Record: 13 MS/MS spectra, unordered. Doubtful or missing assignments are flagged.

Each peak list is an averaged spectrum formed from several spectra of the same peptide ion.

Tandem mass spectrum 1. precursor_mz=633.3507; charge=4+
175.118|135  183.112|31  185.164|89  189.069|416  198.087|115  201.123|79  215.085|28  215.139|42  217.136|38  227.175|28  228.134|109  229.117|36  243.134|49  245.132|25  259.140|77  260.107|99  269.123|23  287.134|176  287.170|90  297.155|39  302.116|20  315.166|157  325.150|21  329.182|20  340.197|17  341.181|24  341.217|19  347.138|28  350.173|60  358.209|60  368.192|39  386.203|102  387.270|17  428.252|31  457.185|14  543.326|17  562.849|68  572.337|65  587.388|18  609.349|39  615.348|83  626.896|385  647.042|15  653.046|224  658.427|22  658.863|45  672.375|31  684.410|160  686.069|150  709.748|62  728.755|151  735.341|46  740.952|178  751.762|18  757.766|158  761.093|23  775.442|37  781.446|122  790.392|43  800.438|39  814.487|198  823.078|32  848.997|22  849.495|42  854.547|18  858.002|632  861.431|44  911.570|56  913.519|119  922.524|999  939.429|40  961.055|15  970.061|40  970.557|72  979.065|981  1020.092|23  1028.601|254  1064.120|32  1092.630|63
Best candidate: GMASGAVIESFLDKGRGPVATVLVR [0.99]
PTMs: none
From protein: Translation initiation factor IF-2 (infB, P0A705)
Position in protein: 563-587
Peak labels: 922.524 -> y17 2+, 979.065 -> y18 2+, 858.002 -> y16 2+, 189.069 -> b2, 626.896 -> y12 2+, 1028.601 -> y19 2+, 653.046 -> y18 3+, 814.487 -> y15 2+, 740.952 -> y14 2+, 287.134 -> internal-ASGA, 684.410 -> y13 2+, 757.766 -> y22 3+, 315.166 -> internal-SGAV, 728.755 -> y21 3+, 686.069 -> y19 3+, 175.118 -> y1, 781.446 -> y23 3+, 913.519 -> y17-H2O 2+, 228.134 -> internal-GAV, 260.107 -> b3, 615.348 -> y17 3+, 201.123 -> internal-TV, 970.557 -> y18-NH3 2+, 562.849 -> y11 2+, 572.337 -> y16 3+, 1092.630 -> y21 2+, 709.748 -> y20 3+, 911.570 -> y9, 243.134 -> internal-IE, 849.495 -> y16-NH3 2+, 215.139 -> internal-IE-CO, 970.061 -> y18-H2O 2+, 229.117 -> internal-LD, 1064.120 -> y20 2+, 183.112 -> internal-TV-H2O, 347.138 -> b4, 1020.092 -> y19-NH3 2+, 658.427 -> y6, 848.997 -> y16-H2O 2+, 341.217 -> internal-GAVI, 587.388 -> y5, 854.547 -> y8, 543.326 -> y15 3+, 387.270 -> y3, 457.185 -> b6-H2O

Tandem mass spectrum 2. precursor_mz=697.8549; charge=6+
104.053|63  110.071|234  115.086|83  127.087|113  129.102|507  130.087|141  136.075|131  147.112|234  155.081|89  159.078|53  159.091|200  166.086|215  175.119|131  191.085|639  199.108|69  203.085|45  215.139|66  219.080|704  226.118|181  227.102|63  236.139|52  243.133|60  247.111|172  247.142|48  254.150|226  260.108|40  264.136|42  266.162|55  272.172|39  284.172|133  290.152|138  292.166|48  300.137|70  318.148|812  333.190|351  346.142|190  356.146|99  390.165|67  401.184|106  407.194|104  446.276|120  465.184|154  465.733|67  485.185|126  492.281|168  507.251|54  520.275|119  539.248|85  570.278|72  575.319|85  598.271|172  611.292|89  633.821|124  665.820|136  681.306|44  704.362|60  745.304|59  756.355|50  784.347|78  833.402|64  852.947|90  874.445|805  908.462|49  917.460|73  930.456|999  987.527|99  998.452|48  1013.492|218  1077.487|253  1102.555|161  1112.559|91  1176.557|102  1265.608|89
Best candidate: HRDPLPGAQQTVNTVVPPSLSAHC(cam)LKMAVM(ox)PEEELWK [0.90]
PTMs: carbamidomethylation on C24 and oxidation on M30
From protein: Magnesium-transporting ATPase, P-type 1 (mgtA, P0ABB8)
Position in protein: 19-55
Peak labels: 930.456 -> y7, 318.148 -> internal-AVM(ox), 129.102 -> y1-H2O, 333.190 -> y2, 1077.487 -> y8, 147.112 -> y1, 110.071 -> Imm-H, 1013.492 -> y8-CH4SO, 159.091 -> Imm-W, 226.118 -> internal-PGA, 598.271 -> internal-PEEEL, 130.087 -> y1-NH3, 485.185 -> internal-PEEE, 446.276 -> y3, 1176.557 -> y9, 356.146 -> internal-PEE, 1112.559 -> y9-CH4SO, 575.319 -> y4, 539.248 -> y8 2+, 784.347 -> internal-PEEELW, 465.733 -> y7 2+, 833.402 -> y6, 104.053 -> Imm-M, 704.362 -> y5, 507.251 -> y8-CH4SO 2+, 681.306 -> y11-NH3 2+

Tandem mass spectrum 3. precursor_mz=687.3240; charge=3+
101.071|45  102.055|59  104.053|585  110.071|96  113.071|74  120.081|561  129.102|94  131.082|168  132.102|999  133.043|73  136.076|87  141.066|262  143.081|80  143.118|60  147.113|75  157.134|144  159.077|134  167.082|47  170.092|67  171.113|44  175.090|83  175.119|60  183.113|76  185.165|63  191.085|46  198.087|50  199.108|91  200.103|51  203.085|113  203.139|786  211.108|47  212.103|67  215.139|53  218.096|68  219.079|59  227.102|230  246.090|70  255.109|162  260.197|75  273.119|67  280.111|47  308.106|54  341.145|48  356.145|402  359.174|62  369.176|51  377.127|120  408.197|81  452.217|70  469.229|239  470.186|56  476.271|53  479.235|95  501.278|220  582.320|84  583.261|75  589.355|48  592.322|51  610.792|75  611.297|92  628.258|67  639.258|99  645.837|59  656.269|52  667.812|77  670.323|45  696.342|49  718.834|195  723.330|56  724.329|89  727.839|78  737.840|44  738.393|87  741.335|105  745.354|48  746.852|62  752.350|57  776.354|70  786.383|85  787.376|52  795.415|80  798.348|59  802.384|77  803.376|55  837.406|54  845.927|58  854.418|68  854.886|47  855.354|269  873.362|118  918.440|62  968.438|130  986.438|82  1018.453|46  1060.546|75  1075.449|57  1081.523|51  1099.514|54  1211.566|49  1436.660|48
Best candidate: GTNPEELIGAAHAAC(cam)FSMAL [0.90]
PTMs: carbamidomethylation on C15
From protein: Peroxiredoxin OsmC (osmC, P0C0L2)
Position in protein: 45-64
Peak labels: 132.102 -> y1, 203.139 -> y2, 104.053 -> Imm-M, 120.081 -> Imm-F, 356.145 -> internal-PEE, 141.066 -> b2-H2O, 469.229 -> internal-PEEL, 227.102 -> internal-PE, 131.082 -> a2, 255.109 -> b3-H2O, 159.077 -> b2, 203.085 -> internal-MA, 741.335 -> b7, 110.071 -> Imm-H, 199.108 -> internal-PE-CO, 724.329 -> b7-NH3, 582.320 -> internal-PEELI, 175.090 -> internal-MA-CO, 143.081 -> internal-AA, 133.043 -> Imm-C(cam), 854.418 -> b8, 212.103 -> internal-NP, 273.119 -> b3, 628.258 -> b6, 746.852 -> b15 2+, 143.118 -> internal-IG-CO, 219.079 -> internal-SM, 102.055 -> Imm-E, 723.330 -> b7-H2O, 470.186 -> internal-NPEE, 837.406 -> b8-NH3, 308.106 -> internal-C(cam)F, 200.103 -> internal-GAA, 341.145 -> internal-NPE, 854.886 -> b17-H2O 2+, 280.111 -> internal-C(cam)F-CO, 191.085 -> internal-SM-CO, 737.840 -> b15-H2O 2+, 171.113 -> internal-IG

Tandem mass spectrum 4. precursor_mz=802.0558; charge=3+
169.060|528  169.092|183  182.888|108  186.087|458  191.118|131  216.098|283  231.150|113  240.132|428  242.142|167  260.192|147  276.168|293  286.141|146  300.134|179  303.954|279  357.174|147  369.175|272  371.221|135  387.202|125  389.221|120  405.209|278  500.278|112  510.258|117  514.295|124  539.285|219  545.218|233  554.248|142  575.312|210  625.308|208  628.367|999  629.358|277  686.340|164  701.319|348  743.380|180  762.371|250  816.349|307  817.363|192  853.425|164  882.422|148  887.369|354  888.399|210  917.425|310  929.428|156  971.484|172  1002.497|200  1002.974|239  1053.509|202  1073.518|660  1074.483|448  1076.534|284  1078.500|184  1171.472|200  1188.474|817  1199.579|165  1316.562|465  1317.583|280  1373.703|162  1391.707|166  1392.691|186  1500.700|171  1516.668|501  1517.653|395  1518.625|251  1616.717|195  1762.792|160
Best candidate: GQNTGIAFVSLKDWADRPGEEN [0.99]
PTMs: none
From protein: Multidrug efflux pump subunit AcrB (acrB, P31224)
Position in protein: 621-642
Peak labels: 1188.474 -> y10, 169.060 -> b2-NH3, 1516.668 -> y13, 1316.562 -> y11, 186.087 -> b2, 1517.653 -> y13 13C, 887.369 -> y8, 701.319 -> y6, 917.425 -> y16 2+, 816.349 -> y7, 1317.583 -> y11 13C, 405.209 -> internal-AFVS, 545.218 -> y5, 625.308 -> b7-NH3, 1171.472 -> y10-NH3, 1002.497 -> y18 2+, 817.363 -> y7 13C, 300.134 -> b3, 1500.700 -> b14-NH3, 1762.792 -> y15, 554.248 -> b6-NH3

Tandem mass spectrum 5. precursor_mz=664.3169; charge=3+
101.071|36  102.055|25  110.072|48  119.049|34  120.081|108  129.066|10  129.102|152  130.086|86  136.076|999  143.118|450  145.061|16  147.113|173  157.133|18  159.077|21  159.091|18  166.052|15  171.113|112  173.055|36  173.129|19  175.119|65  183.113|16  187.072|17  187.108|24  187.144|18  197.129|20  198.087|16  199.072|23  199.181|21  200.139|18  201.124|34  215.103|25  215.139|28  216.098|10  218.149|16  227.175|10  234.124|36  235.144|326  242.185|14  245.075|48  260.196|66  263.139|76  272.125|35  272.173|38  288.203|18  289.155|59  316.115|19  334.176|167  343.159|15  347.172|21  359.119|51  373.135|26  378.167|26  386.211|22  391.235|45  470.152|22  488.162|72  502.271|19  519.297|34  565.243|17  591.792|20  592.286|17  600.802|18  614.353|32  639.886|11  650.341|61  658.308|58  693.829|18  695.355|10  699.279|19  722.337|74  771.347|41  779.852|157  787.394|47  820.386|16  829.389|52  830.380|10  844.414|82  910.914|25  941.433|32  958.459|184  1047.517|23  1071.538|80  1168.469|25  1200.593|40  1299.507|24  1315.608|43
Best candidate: GIYVDGADEINGHMQMIK [0.99]
PTMs: none
From protein: Ribose-5-phosphate isomerase A (rpiA, P0A7Z0)
Position in protein: 77-94
Peak labels: 136.076 -> Imm-Y, 143.118 -> a2, 235.144 -> internal-YV-CO, 958.459 -> y8, 147.113 -> y1, 334.176 -> b3, 779.852 -> y14 2+, 129.102 -> y1-H2O, 171.113 -> b2, 130.086 -> y1-NH3, 844.414 -> y7, 1071.538 -> y9, 263.139 -> internal-YV, 722.337 -> y13 2+, 260.196 -> y2, 650.341 -> y5, 658.308 -> y11 2+, 829.389 -> y15 2+, 359.119 -> internal-DGAD, 110.072 -> Imm-H, 245.075 -> internal-DE, 787.394 -> y6, 391.235 -> y3, 1315.608 -> y11, 771.347 -> y14-NH3 2+, 1200.593 -> y10, 173.055 -> internal-DG, 101.071 -> Imm-Q, 272.125 -> internal-VDG, 519.297 -> y4, 941.433 -> y8-NH3, 373.135 -> internal-GADE, 378.167 -> internal-YVD, 102.055 -> Imm-E, 215.103 -> internal-VD, 910.914 -> y16 2+, 187.108 -> internal-VD-CO, 159.077 -> internal-AD-CO, 591.792 -> y10-H2O 2+, 316.115 -> internal-ADE, 502.271 -> y4-NH3, 600.802 -> y10 2+, 693.829 -> y12 2+, 187.072 -> internal-AD, 592.286 -> y10-NH3 2+, 145.061 -> internal-DG-CO, 820.386 -> y15-H2O 2+, 343.159 -> internal-VDGA, 242.185 -> y2-H2O, 129.066 -> internal-GA

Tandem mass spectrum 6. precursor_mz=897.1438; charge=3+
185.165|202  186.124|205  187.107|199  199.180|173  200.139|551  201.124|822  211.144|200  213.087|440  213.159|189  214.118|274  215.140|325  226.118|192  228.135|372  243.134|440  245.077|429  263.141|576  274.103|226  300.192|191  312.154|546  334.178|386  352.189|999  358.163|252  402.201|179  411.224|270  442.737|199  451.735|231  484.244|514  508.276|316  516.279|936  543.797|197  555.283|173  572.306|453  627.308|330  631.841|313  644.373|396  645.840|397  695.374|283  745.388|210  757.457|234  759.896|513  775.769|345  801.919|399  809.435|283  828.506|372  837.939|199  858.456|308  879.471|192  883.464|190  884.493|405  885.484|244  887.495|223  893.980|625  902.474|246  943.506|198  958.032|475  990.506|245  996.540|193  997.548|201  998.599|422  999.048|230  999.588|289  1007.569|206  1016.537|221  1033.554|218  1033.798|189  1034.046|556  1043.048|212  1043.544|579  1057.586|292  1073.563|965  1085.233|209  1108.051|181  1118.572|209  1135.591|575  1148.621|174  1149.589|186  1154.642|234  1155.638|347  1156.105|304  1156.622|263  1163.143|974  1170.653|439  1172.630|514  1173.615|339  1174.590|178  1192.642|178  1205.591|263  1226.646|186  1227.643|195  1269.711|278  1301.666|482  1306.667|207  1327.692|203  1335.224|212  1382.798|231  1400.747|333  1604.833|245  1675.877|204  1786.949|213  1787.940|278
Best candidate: HRNGVHTVLAGFVEVGETLEQAVAR [0.90]
PTMs: none
From protein: NAD-capped RNA hydrolase NudC (nudC, P32664)
Position in protein: 149-173
Peak labels: 1073.563 -> y10, 1172.630 -> y11, 1301.666 -> y12, 1173.615 -> y11 13C, 1400.747 -> y13, 1604.833 -> y15, 887.495 -> y8, 1016.537 -> y9, 1675.877 -> y16, 997.548 -> b9-NH3, 996.540 -> b9-H2O, 883.464 -> b8-H2O

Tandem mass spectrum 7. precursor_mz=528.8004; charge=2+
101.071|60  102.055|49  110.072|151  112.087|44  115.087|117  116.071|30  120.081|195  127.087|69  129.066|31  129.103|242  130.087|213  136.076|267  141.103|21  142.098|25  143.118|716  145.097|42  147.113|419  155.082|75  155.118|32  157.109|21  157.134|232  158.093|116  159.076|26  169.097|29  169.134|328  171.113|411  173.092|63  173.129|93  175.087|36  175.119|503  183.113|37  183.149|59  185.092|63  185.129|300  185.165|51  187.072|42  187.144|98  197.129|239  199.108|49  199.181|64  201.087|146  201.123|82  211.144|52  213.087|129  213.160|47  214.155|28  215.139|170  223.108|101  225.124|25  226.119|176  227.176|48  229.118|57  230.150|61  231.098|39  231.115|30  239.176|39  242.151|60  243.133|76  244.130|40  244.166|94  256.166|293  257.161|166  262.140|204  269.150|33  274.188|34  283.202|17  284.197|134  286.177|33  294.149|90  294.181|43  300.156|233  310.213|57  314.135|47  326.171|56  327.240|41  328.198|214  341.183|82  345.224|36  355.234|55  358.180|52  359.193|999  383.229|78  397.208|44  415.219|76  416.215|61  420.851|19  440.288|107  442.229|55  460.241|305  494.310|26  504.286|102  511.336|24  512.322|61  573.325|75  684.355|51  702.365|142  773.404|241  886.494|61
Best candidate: GLLAEITPDK [0.99]
PTMs: none
From protein: Maltose/maltodextrin-binding periplasmic protein (malE, P0AEX9)
Position in protein: 100-109
Peak labels: 359.193 -> y3, 143.118 -> a2, 147.113 -> y1, 171.113 -> b2, 460.241 -> y4, 129.103 -> y1-H2O, 773.404 -> y7, 130.087 -> y1-NH3, 262.140 -> y2, 702.365 -> y6, 284.197 -> b3, 341.183 -> y3-H2O, 415.219 -> internal-AEIT, 573.325 -> y5, 886.494 -> y8, 442.229 -> y4-H2O, 355.234 -> b4, 684.355 -> y6-H2O, 102.055 -> Imm-E, 314.135 -> internal-TPD, 327.240 -> a4, 244.130 -> y2-H2O

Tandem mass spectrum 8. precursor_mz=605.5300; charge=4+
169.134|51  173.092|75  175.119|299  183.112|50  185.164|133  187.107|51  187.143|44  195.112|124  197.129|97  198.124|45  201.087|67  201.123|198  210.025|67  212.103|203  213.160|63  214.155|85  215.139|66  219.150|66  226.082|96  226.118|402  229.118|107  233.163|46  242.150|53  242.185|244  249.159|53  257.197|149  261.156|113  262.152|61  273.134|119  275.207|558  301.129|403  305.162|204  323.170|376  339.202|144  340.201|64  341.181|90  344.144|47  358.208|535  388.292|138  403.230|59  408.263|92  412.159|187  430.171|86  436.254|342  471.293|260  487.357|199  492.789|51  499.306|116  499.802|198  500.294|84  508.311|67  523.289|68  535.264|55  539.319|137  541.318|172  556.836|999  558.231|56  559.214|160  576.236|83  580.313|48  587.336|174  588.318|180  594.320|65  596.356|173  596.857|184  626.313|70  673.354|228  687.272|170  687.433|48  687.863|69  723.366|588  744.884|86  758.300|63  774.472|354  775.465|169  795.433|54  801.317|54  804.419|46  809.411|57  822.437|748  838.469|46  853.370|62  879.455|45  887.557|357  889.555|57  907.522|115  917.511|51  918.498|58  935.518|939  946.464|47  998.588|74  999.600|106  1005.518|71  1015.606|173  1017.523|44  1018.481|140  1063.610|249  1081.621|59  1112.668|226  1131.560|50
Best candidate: HYEEQN(deam)ENAMRFPVSDLPNK [0.65] / HYEEQNEN(deam)AMRFPVSDLPNK [0.30]
From protein: Probable cyclic di-GMP phosphodiesterase PdeK (pdeK, P37649)
Position in protein: 234-253
Peak labels under the best match: 358.208 -> y3, 301.129 -> b2, 471.293 -> y4, 673.354 -> y6, 412.159 -> b3-H2O, 687.272 -> b5, 559.214 -> b4, 273.134 -> a2, 261.156 -> y2, 341.181 -> y3-NH3, 744.884 -> y13 2+, 430.171 -> b3, 687.863 -> y12 2+, 340.201 -> y3-H2O, 809.411 -> y14 2+, 344.144 -> b5 2+

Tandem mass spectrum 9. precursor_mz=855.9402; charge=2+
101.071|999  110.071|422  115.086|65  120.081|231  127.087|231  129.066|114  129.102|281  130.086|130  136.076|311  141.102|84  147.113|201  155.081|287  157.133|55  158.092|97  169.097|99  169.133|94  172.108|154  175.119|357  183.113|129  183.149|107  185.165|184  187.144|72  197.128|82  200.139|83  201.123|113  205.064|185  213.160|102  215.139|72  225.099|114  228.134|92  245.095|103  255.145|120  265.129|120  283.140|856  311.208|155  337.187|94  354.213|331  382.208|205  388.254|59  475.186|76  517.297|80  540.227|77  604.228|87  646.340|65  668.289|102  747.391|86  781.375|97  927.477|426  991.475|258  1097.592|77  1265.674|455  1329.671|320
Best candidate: GPQVPAGLPM(ox)TEEQLK [0.99]
PTMs: oxidation on M10
From protein: Ribosomal RNA small subunit methyltransferase H (rsmH, P60390)
Position in protein: 259-274
Peak labels: 101.071 -> Imm-Q, 283.140 -> b3, 1265.674 -> y12-CH4SO, 927.477 -> y8-CH4SO, 354.213 -> a4, 1329.671 -> y12, 155.081 -> b2, 129.102 -> y1-H2O, 991.475 -> y8, 127.087 -> a2, 382.208 -> b4, 147.113 -> y1, 130.086 -> y1-NH3, 265.129 -> b3-H2O, 255.145 -> a3, 604.228 -> internal-PM(ox)TEE, 747.391 -> y6, 517.297 -> y4, 1097.592 -> y10-CH4SO, 475.186 -> internal-PM(ox)TE, 646.340 -> y5, 388.254 -> y3

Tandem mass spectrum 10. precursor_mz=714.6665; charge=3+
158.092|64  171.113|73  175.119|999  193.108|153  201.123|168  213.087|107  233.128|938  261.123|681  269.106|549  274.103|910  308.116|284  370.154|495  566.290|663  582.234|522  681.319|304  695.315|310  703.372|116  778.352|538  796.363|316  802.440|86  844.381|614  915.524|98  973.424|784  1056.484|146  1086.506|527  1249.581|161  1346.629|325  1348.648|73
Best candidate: HMTPDITPYIEYDYLDR [0.99]
PTMs: none
From protein: N-acetylneuraminic acid outer membrane channel protein NanC (nanC, P69856)
Position in protein: 199-215
Peak labels: 175.119 -> y1, 233.128 -> internal-PY-CO, 973.424 -> y7, 261.123 -> internal-PY, 566.290 -> y4, 844.381 -> y6, 269.106 -> b2, 778.352 -> b7-H2O, 1086.506 -> y8, 582.234 -> b5, 370.154 -> b3, 1346.629 -> y10, 796.363 -> b7, 695.315 -> b6, 681.319 -> y5, 1249.581 -> y9, 1056.484 -> b9, 213.087 -> internal-PD, 158.092 -> y1-NH3

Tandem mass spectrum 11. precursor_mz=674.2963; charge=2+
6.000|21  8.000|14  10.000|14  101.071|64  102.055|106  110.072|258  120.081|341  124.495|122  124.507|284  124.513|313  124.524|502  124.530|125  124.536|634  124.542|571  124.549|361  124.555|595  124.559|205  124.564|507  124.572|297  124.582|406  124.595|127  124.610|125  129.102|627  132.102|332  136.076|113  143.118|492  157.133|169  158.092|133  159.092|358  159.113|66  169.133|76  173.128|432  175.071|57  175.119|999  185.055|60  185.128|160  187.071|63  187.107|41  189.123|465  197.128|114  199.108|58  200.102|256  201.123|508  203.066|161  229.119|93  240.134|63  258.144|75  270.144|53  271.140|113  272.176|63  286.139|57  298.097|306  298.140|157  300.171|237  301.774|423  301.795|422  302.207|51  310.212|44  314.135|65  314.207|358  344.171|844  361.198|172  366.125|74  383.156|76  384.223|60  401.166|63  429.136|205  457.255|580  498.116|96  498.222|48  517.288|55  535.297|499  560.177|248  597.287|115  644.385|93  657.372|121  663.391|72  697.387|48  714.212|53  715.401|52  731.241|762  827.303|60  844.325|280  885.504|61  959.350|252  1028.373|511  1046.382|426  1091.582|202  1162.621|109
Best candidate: HC(cam)MMNGLDSIGL [0.99]
PTMs: carbamidomethylation on C2
From protein: 3-isopropylmalate dehydratase small subunit (leuD, P30126)
Position in protein: 170-181
Peak labels: 731.241 -> b6, 1028.373 -> b9-H2O, 189.123 -> y2, 1046.382 -> b9, 132.102 -> y1, 298.097 -> b2, 844.325 -> b7, 110.072 -> Imm-H, 959.350 -> b8, 560.177 -> b4, 429.136 -> b3, 258.144 -> internal-SIG, 366.125 -> b6 2+, 240.134 -> internal-SIG-H2O, 827.303 -> b7-NH3, 286.139 -> internal-GLD, 714.212 -> b6-NH3, 302.207 -> y3

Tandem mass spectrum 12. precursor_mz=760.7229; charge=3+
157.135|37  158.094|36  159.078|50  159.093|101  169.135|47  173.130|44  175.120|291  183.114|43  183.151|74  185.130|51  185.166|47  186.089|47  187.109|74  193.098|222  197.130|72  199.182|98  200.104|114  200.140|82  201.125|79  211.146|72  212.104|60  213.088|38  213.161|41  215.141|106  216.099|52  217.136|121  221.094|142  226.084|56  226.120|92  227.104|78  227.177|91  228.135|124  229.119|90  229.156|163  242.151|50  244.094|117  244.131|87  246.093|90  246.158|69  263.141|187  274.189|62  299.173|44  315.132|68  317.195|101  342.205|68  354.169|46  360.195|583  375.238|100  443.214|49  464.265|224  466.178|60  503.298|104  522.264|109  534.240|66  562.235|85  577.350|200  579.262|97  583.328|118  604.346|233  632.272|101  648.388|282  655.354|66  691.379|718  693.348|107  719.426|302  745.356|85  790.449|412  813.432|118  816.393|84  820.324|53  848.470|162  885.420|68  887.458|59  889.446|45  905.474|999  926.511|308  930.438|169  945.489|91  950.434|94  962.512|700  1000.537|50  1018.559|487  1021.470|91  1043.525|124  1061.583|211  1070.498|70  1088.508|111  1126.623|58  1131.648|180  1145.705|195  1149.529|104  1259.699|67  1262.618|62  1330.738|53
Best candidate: GYMNIEELAQLLDVSTQTVR [0.99]
PTMs: none
Peak labels: 905.474 -> y8, 691.379 -> y6, 1018.559 -> y9, 790.449 -> y7, 175.120 -> y1, 604.346 -> y5, 193.098 -> a2, 1131.648 -> y10, 221.094 -> b2, 503.298 -> y4, 1149.529 -> b10, 375.238 -> y3, 579.262 -> b5, 950.434 -> b8, 1021.470 -> b9, 562.235 -> b5-NH3, 342.205 -> internal-LLD, 1259.699 -> y11, 274.189 -> y2, 1262.618 -> b11, 466.178 -> b4, 887.458 -> y8-H2O, 820.324 -> b7-NH3, 1330.738 -> y12, 1000.537 -> y9-H2O, 443.214 -> internal-EELA, 158.094 -> y1-NH3

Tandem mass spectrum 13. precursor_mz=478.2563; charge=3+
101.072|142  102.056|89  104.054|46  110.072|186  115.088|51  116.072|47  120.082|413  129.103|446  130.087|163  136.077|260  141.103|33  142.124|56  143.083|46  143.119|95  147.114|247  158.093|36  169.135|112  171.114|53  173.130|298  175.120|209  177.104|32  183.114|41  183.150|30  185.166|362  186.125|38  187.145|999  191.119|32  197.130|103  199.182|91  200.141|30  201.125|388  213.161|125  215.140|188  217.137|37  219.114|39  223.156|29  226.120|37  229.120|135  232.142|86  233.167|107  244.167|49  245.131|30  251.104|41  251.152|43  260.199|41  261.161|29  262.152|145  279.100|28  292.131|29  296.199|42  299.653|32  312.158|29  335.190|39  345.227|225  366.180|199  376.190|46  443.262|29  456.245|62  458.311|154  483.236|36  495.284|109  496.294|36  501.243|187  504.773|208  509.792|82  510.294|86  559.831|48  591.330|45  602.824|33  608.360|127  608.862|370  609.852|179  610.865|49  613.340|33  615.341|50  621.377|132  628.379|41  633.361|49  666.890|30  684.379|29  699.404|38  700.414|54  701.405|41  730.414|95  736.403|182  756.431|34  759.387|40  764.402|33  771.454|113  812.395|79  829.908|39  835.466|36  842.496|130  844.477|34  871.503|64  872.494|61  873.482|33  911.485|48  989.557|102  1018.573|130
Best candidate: GKGGGSGPVDYLLGR [0.99]
PTMs: none
Peak labels: 136.077 -> Imm-Y, 345.227 -> y3, 175.120 -> y1, 501.243 -> b7, 736.403 -> y6, 458.311 -> y4, 621.377 -> y5, 989.557 -> y9, 232.142 -> y2, 812.395 -> b10, 186.125 -> b2, 226.120 -> b3-NH3, 483.236 -> b7-H2O, 158.093 -> y1-NH3, 835.466 -> y7, 299.653 -> b8 2+

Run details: Taxon: Escherichia coli. Fragmentation used: HCD.